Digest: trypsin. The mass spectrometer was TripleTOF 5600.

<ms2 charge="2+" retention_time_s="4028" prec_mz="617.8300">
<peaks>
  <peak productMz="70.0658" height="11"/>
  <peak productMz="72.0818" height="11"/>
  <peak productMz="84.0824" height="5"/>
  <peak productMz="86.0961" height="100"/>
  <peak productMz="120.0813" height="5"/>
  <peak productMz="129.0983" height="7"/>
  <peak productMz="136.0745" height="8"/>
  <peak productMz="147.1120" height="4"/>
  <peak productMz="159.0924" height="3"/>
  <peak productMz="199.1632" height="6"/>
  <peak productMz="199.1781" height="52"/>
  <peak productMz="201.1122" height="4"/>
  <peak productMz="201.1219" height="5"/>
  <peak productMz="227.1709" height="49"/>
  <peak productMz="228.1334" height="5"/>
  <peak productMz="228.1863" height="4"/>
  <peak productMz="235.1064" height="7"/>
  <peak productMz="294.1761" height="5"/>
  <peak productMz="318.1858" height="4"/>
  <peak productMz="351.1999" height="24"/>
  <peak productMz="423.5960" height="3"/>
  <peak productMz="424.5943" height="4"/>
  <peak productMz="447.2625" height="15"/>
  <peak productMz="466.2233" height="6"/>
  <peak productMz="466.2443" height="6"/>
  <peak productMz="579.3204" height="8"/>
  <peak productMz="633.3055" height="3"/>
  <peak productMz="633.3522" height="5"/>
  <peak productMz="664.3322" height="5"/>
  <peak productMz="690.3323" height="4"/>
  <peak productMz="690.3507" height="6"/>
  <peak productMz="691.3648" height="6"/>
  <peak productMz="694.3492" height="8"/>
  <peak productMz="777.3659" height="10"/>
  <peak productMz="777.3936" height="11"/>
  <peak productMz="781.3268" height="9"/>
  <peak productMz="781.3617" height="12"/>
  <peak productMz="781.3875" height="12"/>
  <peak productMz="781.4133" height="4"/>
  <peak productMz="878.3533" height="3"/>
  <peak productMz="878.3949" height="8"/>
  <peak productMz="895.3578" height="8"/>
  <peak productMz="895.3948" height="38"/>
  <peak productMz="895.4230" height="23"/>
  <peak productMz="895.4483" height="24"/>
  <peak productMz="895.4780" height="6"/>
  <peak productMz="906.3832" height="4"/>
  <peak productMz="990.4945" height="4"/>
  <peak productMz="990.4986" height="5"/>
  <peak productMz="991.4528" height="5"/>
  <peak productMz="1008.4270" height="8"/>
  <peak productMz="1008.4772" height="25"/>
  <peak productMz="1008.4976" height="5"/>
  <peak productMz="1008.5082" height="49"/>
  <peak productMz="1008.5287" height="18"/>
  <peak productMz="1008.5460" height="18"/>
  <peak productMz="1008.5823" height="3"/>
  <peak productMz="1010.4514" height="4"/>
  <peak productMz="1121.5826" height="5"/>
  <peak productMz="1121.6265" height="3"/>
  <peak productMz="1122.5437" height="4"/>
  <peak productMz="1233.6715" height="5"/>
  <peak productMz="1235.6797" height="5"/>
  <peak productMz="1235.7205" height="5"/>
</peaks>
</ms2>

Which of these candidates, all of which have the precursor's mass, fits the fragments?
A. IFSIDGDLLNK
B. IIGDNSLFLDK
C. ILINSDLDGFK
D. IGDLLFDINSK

C: ILINSDLDGFK. The counts of b and y ions that match are 3 for A, 5 for B, 11 for C and 2 for D.

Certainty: 99%
Peak annotations: 86.0961 imm(L/I), 199.1781 a2, 227.1709 b2, 351.1999 y3, 895.4230 y8, 781.3617 y7, 694.3492 y6, 878.3949 y8-NH3, 579.3204 y5, 129.0983 y1-H2O, 466.2233 y4, 991.4528 y9-NH3, 84.0824 imm(K-NH3), 1121.5826 y10, 228.1334 int IN, 294.1761 y2, 1008.4976 y9, 120.0813 imm(F), 147.1120 y1, 990.4945 y9-H2O